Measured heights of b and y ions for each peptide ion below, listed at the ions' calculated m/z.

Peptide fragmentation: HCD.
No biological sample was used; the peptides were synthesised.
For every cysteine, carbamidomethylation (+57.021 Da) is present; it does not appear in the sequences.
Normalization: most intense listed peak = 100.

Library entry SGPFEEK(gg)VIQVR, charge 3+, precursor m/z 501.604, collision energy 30
145.061 12 b2
175.119 9 y1
242.114 6 b3
258.169 9 y4(2+)
274.187 15 y2
307.703 2 y5(2+)
389.182 2 b4
402.246 66 y3
428.772 8 y6(2+)
445.206 4 b7(2+)
493.293 2 y7(2+)
515.330 100 y4
518.225 4 b5
557.814 2 y8(2+)
614.398 42 y5
631.349 10 y9(2+)
647.267 5 b6
679.875 32 y10(2+)
708.386 6 y11(2+)
856.536 5 y6
889.405 10 b7
985.579 4 y7
988.473 9 b8
1114.621 5 y8
1261.690 1 y9

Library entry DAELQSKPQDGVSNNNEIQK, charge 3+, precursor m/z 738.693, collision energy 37
147.113 14 y1
187.071 100 b2
275.171 19 y2
316.114 85 b3
388.255 15 y3
429.198 11 b4
517.298 7 y4
557.257 3 b5
585.275 2 b11(2+)
631.341 7 y5
644.289 3 b6
721.847 12 y13(2+)
745.384 9 y6
785.895 3 y14(2+)
829.411 3 y15(2+)
859.427 9 y7
893.440 1 y16(2+)
946.459 30 y8
949.982 2 y17(2+)
1045.527 2 y9
1102.549 9 y10
1169.543 3 b11
1217.576 6 y11
1442.687 14 y13

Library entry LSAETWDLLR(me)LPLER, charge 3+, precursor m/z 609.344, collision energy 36
175.119 24 y1
201.123 14 b2
209.126 2 y3(2+)
304.162 1 y2
399.253 2 y6(2+)
455.795 3 y7(2+)
512.337 45 y8(2+)
514.298 14 y4
569.851 13 y9(2+)
627.382 11 y5
662.890 22 y10(2+)
705.393 2 b12(2+)
713.414 53 y11(2+)
777.936 33 y12(2+)
813.454 80 y13(2+)
856.970 100 y14(2+)
1199.642 1 b10

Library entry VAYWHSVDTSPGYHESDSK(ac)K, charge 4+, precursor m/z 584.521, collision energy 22
171.113 16 b2
397.188 2 y10(3+)
530.248 1 b9(2+)
573.764 1 b10(2+)
595.278 13 y10(2+)
605.943 6 y16(3+)
606.269 4 b16(3+)
638.794 3 y11(2+)
667.969 10 y17(3+)
689.318 3 y12(2+)
722.324 100 y18(3+)
735.352 1 y6
746.003 53 y19(3+)
746.831 7 y13(2+)
796.365 2 y14(2+)
839.881 4 y15(2+)
908.411 2 y16(2+)
908.900 1 b16(2+)

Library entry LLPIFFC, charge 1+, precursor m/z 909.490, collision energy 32
179.048 100 y1
227.175 37 b2
324.228 51 b3
326.117 75 y2
437.312 11 b4
473.185 68 y3
584.381 11 b5
586.269 5 y4
683.322 99 y5
731.449 3 b6
796.406 4 y6

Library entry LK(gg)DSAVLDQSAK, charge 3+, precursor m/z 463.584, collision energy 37
147.113 38 y1
218.150 27 y2
305.182 45 y3
356.229 8 b2
433.241 33 y4
471.256 7 b3
548.267 100 y5
558.288 6 b4
629.325 59 b5
661.352 97 y6
728.394 10 b6
760.420 10 y7

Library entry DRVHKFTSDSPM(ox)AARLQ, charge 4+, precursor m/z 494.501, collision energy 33
147.076 10 y1
254.635 3 b4(2+)
260.160 5 y2
272.135 6 b2
279.672 1 y5(2+)
318.682 30 b5(2+)
353.189 2 y6(2+)
362.849 2 b9(3+)
371.204 4 b3
391.860 8 b10(3+)
392.217 16 b6(2+)
401.716 36 y7(2+)
416.262 12 y3
424.211 9 b11(3+)
442.741 4 b7(2+)
445.232 1 y8(2+)
473.222 2 b12(3+)
486.257 8 b8(2+)
487.299 40 y4
508.263 34 b4
543.770 14 b9(2+)
558.336 100 y5
572.614 2 b15(3+)
587.286 100 b10(2+)
635.812 2 b11(2+)
636.358 6 b5
705.371 18 y6
709.330 3 b12(2+)
802.424 2 y7

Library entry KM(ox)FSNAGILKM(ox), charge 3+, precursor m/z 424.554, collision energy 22
166.053 11 y1
204.120 3 y3(2+)
260.662 8 y4(2+)
276.138 1 b2
289.173 4 y5(2+)
294.148 18 y2
312.644 7 b5(2+)
324.691 6 y6(2+)
348.163 18 b6(2+)
376.673 7 b7(2+)
407.232 100 y3
423.206 3 b3
425.229 12 y8(2+)
510.238 5 b4
520.316 25 y4
577.338 62 y5
624.281 58 b5
648.375 6 y6
695.318 8 b6
752.340 32 b7
865.424 3 b8

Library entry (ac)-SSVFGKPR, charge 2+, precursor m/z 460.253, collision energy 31
175.119 2 y1
217.082 4 b2
272.172 9 y2
302.682 24 y5(2+)
316.150 15 b3
352.216 6 y6(2+)
395.732 10 y7(2+)
400.267 4 y3
457.288 39 y4
463.219 1 b4
604.357 100 y5
703.425 5 y6
790.457 2 y7

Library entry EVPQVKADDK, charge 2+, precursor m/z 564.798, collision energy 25
147.113 2 y1
229.118 7 b2
262.140 10 y2
450.743 100 y8(2+)
500.277 3 y9(2+)
576.299 2 y5
675.367 2 y6
867.457 3 b8
900.479 14 y8

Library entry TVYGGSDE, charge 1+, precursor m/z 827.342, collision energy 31
148.060 19 y1
201.123 87 b2
263.087 60 y2
350.119 33 y3
407.141 30 y4
464.162 50 y5
627.226 100 y6